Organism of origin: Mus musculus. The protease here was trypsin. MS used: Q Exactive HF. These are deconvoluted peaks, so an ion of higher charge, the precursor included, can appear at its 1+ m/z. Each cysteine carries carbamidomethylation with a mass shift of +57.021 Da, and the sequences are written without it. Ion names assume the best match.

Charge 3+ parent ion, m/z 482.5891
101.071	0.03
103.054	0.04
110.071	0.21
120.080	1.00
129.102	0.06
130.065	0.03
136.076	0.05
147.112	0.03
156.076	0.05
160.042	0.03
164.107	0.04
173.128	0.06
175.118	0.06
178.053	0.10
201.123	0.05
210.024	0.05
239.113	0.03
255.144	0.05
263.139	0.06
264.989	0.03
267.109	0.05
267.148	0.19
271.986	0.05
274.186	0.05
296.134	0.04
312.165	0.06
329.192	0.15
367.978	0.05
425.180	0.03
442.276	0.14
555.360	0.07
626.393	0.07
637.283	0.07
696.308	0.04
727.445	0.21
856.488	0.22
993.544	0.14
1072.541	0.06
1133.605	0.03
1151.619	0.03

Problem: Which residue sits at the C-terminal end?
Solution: R (arginine).

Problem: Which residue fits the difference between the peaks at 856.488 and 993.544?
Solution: Gap 137.056: histidine (H), residue mass 137.059.

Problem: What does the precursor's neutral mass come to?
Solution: Computed: 1444.745 Da. Method: (m/z − 1.00728) × 3.

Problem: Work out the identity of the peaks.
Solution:
110.071 imm H
120.080 imm F
175.118 y1
239.113 int TH
255.144 y2-NH3
267.109 int HE
267.148 a2
296.134 int GTH
312.165 y3-NH3
329.192 y3
425.180 int GTHE
442.276 y4
555.360 y5
626.393 y6
727.445 y7
856.488 y8
993.544 y9
1133.605 y11-H2O
1151.619 y11

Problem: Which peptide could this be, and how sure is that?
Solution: FFGTHETALLGPR
Confidence in the match: 0.99